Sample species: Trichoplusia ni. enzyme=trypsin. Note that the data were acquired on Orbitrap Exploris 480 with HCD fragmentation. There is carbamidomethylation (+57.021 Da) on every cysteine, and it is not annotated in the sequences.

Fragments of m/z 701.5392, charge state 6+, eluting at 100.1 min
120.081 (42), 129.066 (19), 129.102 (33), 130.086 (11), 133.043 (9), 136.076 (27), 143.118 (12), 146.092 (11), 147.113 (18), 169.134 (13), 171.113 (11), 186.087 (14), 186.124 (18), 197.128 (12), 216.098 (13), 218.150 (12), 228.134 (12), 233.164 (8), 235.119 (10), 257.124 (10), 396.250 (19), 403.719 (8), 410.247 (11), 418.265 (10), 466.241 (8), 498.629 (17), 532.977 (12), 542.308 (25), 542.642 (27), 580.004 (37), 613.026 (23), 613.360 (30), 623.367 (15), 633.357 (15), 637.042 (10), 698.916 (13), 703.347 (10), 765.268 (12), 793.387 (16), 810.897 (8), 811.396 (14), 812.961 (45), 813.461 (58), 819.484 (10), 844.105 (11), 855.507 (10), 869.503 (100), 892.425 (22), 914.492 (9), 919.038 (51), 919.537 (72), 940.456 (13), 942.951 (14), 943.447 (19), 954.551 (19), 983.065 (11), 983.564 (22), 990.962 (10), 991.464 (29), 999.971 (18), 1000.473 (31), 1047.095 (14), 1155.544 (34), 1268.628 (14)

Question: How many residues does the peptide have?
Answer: A total of 37 residues.

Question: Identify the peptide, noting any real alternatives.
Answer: LFKPHPVPPRLNPMIVAGQINTYSQHISQFCSQSLAK (almost certain)

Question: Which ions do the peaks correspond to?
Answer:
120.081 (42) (Imm-F), 129.066 (19) (internal AG), 129.102 (33) (y1-H2O), 130.086 (11) (y1-NH3), 133.043 (9) (Imm-C(cam)), 136.076 (27) (Imm-Y), 143.118 (12) (internal VA-CO), 146.092 (11) (none), 147.113 (18) (y1), 169.134 (13) (internal PV-CO), 171.113 (11) (internal VA), 186.087 (14) (internal GQ), 186.124 (18) (b3-H2O++), 197.128 (12) (internal PV), 216.098 (13) (internal NT), 218.150 (12) (y2), 228.134 (12) (internal LN), 233.164 (8) (a2), 235.119 (10) (internal PH), 257.124 (10) (internal AGQ), 396.250 (19) (none), 403.719 (8) (none), 410.247 (11) (b7++), 418.265 (10) (y4), 466.241 (8) (internal SQHI), 498.629 (17) (b13+++), 532.977 (12) (none), 542.308 (25) (b14+++), 542.642 (27) (b14+++ isotope), 580.004 (37) (b15+++), 613.026 (23) (b16+++), 613.360 (30) (b16+++ isotope), 623.367 (15) (b5), 633.357 (15) (y6), 637.042 (10) (none), 698.916 (13) (b12++), 703.347 (10) (y12++), 765.268 (12) (none), 793.387 (16) (y7), 810.897 (8) (y14++), 811.396 (14) (y14++ isotope), 812.961 (45) (b14++), 813.461 (58) (b14++ isotope), 819.484 (10) (b7), 844.105 (11) (none), 855.507 (10) (none), 869.503 (100) (b15++), 892.425 (22) (y15++), 914.492 (9) (none), 919.038 (51) (b16++), 919.537 (72) (b16++ isotope), 940.456 (13) (y8), 942.951 (14) (y16++), 943.447 (19) (y16++ isotope), 954.551 (19) (b17++), 983.065 (11) (b18++), 983.564 (22) (b18++ isotope), 990.962 (10) (y17-H2O++), 991.464 (29) (y17-NH3++), 999.971 (18) (y17++), 1000.473 (31) (y17++ isotope), 1047.095 (14) (b19++), 1155.544 (34) (y10), 1268.628 (14) (y11)

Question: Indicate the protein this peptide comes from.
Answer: Eukaryotic translation initiation factor 3 subunit H (LOC113501042, A0A7E5WAY5), residues 284 to 320.